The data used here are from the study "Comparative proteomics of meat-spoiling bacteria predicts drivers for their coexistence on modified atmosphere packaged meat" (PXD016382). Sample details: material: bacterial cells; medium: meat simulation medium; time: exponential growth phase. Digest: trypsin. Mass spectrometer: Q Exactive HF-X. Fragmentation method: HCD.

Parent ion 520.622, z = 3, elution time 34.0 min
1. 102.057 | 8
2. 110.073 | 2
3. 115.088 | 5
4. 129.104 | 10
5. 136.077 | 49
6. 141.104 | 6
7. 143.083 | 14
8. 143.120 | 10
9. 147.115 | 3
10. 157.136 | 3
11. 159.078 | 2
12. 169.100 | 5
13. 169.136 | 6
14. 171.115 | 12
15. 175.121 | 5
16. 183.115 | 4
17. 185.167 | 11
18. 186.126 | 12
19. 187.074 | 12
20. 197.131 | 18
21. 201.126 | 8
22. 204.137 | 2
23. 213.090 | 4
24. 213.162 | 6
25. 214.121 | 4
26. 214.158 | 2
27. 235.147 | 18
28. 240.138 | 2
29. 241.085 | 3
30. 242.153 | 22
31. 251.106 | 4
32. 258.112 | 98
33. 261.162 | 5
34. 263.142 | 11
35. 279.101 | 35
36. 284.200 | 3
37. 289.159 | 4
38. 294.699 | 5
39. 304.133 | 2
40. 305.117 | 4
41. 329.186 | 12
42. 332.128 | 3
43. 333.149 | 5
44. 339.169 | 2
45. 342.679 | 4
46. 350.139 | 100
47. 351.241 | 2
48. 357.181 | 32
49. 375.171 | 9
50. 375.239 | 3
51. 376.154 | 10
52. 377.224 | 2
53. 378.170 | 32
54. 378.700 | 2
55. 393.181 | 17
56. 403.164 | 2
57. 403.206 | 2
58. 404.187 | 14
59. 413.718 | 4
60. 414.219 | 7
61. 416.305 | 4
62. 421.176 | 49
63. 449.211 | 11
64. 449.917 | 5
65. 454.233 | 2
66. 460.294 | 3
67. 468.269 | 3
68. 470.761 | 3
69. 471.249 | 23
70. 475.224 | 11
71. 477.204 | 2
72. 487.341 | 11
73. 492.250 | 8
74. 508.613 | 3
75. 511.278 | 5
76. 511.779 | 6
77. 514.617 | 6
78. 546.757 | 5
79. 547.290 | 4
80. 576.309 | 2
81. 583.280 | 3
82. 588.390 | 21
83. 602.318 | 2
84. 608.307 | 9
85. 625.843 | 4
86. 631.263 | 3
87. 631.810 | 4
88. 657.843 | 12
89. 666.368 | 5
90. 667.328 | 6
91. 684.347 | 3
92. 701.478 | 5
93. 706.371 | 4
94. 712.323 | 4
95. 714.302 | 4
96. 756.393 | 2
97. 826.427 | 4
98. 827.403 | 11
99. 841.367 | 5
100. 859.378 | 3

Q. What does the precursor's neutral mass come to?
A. 1558.844 Da. Working: subtract the proton mass 1.00728 from the m/z, then multiply by 3.

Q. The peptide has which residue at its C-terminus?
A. Lysine, written K.

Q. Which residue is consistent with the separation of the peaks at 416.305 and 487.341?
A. Here the gap is 71.036, a match for alanine (A) with its residue mass of 71.037.

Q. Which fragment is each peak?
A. y1 +K 147.115 | y3 +LR 416.305 | y4 +A 487.341 | y5 +T 588.390 | y5 2+ 294.699 | y6 +L 701.478 | y6 2+ 351.241 | y10 2+ 602.318 | y11 2+ +K 666.368 | b7 859.378 | y1-H2O 129.104 | b4-H2O 454.233 | b5-H2O 583.280 | b6-H2O 712.323 | b7-H2O 841.367 | a1 102.057 | a2 201.126 | parent-H2O 3+ 514.617

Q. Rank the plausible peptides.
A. EVKDEEELTALRK, probability 0.99

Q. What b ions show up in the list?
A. b7.

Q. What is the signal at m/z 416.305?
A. Ion y3 is the peak at m/z 416.305: the last 3 residues (LRK), charge 1+.